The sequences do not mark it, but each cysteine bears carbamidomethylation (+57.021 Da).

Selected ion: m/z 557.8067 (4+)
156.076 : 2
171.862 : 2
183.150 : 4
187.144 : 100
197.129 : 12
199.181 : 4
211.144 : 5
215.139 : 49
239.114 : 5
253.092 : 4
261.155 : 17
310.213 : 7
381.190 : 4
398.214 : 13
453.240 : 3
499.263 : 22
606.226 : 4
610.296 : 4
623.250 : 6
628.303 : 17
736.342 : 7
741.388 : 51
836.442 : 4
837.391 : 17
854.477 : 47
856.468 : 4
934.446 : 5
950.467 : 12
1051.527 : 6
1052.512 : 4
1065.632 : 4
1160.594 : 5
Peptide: ITLTLQDHQNPLILETHNK
Match confidence: 90%
Elemental formula: C98H162N28O31
Calculated mass: 2227.1961 Da
Cleavages seen: 7 of 18
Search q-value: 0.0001
Species: Helicobacter pylori
Measured neutral mass: 2227.198 Da
Stretches of unproven order: I1-T2, L3-L12, N18-K19
Fragment ions: 183.150 -> PL-CO internal, 187.144 -> a2, 197.129 -> b2-H2O, 211.144 -> PL internal, 215.139 -> b2, 239.114 -> TH internal, 253.092 -> DH internal, 261.155 -> y2, 310.213 -> b3-H2O, 381.190 -> y3-NH3, 398.214 -> y3, 453.240 -> b8-NH3^2, 499.263 -> y4, 610.296 -> y5-H2O, 628.303 -> y5, 741.388 -> y6, 854.477 -> y7, 856.468 -> b15-H2O^2

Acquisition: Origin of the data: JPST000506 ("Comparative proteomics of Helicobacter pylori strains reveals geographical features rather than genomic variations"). Sample conditions: organism: Helicobacter pylori. Protease for the digest: trypsin.